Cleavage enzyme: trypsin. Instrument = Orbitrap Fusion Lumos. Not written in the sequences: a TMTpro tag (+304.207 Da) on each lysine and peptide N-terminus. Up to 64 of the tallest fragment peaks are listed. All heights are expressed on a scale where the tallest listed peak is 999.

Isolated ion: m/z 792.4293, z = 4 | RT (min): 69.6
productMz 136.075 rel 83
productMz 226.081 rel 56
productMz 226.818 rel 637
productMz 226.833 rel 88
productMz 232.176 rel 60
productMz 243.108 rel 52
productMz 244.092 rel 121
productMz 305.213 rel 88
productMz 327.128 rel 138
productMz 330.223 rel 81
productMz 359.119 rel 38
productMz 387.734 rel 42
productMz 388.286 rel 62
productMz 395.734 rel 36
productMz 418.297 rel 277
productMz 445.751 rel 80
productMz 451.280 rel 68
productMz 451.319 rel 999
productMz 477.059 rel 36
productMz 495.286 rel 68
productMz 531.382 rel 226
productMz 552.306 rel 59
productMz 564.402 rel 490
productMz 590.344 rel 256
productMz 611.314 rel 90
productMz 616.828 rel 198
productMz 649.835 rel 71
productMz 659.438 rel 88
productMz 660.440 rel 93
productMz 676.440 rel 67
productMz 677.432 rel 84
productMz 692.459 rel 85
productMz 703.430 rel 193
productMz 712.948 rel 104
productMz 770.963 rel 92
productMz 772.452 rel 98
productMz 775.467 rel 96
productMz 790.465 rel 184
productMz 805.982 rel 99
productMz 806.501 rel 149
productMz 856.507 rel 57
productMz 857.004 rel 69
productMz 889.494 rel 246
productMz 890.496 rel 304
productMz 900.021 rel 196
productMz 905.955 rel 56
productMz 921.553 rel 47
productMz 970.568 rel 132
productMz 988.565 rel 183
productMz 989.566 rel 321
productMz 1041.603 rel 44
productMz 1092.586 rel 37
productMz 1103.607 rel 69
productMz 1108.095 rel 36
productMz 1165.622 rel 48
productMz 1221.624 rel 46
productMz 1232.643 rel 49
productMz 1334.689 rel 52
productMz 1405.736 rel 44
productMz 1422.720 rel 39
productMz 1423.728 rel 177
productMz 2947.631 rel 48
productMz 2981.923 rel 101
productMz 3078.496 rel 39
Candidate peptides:
- IGDISTSNEM[+15.9949]STADAKEDLIK (high)
Modifications: oxidation on M10 | Precursor mass error: -0.5 ppm | Cleavages seen: 14 of 20 | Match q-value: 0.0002
Peak labels: 305.213 [intact tag]; 418.297 [b_1]; 451.319 [y_1]; 564.402 [y_2]; 590.344 [b_3]; 677.432 [y_6^2]; 703.430 [b_4]; 712.948 [y_7^2]; 772.452 [b_5-H2O]; 790.465 [b_5]; 805.982 [y_9^2]; 856.507 [y_10^2]; 857.004 [y_10^2 isotope]; 900.021 [y_11^2]; 921.553 [y_5]; 1092.586 [b_8]; 1221.624 [b_9]; 1232.643 [y_17^2]
Another precursor seems to contribute: LIQDDVNETAYNQIK, 3+, precursor 791.44. Ions: 531.382 [b_2]; 659.438 [b_3]; 692.459 [y_3]; 806.501 [y_4]; 889.494 [b_5]; 988.565 [b_6]